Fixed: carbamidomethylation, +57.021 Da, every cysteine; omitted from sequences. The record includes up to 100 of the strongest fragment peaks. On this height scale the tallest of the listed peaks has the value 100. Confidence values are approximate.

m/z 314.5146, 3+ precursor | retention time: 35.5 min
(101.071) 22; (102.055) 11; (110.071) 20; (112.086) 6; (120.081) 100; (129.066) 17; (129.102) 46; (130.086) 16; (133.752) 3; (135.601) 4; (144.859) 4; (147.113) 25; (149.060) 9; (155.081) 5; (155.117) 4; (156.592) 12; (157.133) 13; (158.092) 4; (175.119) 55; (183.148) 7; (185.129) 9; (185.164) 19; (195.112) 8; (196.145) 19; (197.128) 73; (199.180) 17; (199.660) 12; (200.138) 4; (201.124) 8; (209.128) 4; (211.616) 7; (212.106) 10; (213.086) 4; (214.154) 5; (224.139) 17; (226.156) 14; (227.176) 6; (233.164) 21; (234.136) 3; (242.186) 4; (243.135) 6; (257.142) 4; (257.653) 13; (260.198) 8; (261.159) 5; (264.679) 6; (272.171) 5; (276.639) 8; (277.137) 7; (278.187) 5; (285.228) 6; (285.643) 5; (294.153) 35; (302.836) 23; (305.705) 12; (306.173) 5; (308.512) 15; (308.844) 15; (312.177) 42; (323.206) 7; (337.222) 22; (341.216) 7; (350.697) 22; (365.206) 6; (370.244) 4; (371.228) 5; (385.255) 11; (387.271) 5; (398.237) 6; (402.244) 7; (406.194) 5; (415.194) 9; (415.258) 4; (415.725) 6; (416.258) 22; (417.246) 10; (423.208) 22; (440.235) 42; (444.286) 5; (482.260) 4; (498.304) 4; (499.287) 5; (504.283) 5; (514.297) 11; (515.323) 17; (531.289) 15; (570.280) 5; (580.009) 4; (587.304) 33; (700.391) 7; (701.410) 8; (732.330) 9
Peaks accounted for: y1 = 175.119 | y2 = 312.177 | y2++ = 156.592 | y3 = 440.235 | y4 = 587.304 | y4++ = 294.153 | y5 = 700.391 | y5++ = 350.697 | y5+++ = 234.136 | y1-NH3 = 158.092 | y3-NH3 = 423.208 | y3-NH3++ = 212.106 | y4-NH3 = 570.280 | y4-NH3++ = 285.643 | b2-H2O = 224.139 | b3-H2O = 337.222 | a1 = 101.071 | a2 = 214.154 | p-H2O+++ = 308.512 | internal-IL-CO = 199.180 | internal-IL = 227.176 | internal-LF-CO = 233.164 | internal-LF = 261.159 | imm. H = 110.071 | imm. R-NH3 = 112.086 | imm. F = 120.081 | p-H2O+++ iso1 = 308.844
Leading candidate: QILFQHR, probability 99%
Modifications: none
Theoretical neutral mass: 940.5243 Da
Precursor error: -2.5 ppm
Share of listed intensity explained: 46%
Neutral mass: 940.522 Da

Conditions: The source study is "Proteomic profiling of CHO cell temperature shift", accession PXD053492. The sample was sourced from Cricetulus griseus. Recorded for this sample: strain: CHO-K1 (monoclonal antibody producing); material: cells; medium: SFM-II; treatment: 37 °C (no shift). Proteins were proteolysed with trypsin. Acquisition details: instrument Orbitrap Eclipse, fragmentation HCD.